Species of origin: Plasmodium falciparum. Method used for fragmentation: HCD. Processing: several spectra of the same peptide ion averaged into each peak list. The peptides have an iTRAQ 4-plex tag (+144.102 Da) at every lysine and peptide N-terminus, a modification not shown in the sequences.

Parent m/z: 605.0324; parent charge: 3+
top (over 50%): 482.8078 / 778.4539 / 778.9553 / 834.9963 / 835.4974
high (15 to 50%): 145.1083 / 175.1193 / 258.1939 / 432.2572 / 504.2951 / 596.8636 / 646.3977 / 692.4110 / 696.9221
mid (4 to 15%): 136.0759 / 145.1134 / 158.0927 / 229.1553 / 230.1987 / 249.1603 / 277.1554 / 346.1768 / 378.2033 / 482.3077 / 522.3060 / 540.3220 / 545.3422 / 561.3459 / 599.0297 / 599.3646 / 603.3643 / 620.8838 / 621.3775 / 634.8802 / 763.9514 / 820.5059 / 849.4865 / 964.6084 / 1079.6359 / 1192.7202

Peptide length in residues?
13 residues in total.

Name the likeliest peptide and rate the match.
LYTVIDKFISGIR, 0.99

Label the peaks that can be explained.
136.0759 [imm(Y)] | 145.1083 [cleaved tag] | 158.0927 [y1-NH3] | 175.1193 [y1] | 230.1987 [a1] | 258.1939 [b1] | 432.2572 [y4] | 482.8078 [y7^2] | 504.2951 [b3-H2O] | 522.3060 [b3] | 540.3220 [y8^2] | 545.3422 [y5] | 561.3459 [b7^2] | 596.8636 [y9^2] | 599.0297 [prec-H2O^3] | 599.3646 [prec-NH3^3] | 603.3643 [b4-H2O] | 621.3775 [b4] | 634.8802 [b8^2] | 646.3977 [y10^2] | 692.4110 [y6] | 696.9221 [y11^2] | 778.4539 [y12^2] | 778.9553 [y12^2 isotope] | 849.4865 [b6] | 964.6084 [y7] | 1079.6359 [y8] | 1192.7202 [y9]

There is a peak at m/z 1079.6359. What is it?
mz=1079.6359; ion=y8; description=the last 8 residues (DKFISGIR), charge 1+

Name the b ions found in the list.
b1, b3, b4, b6, b7 and b8.

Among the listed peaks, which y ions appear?
y1, y4, y5, y6, y7, y8, y9, y10, y11 and y12.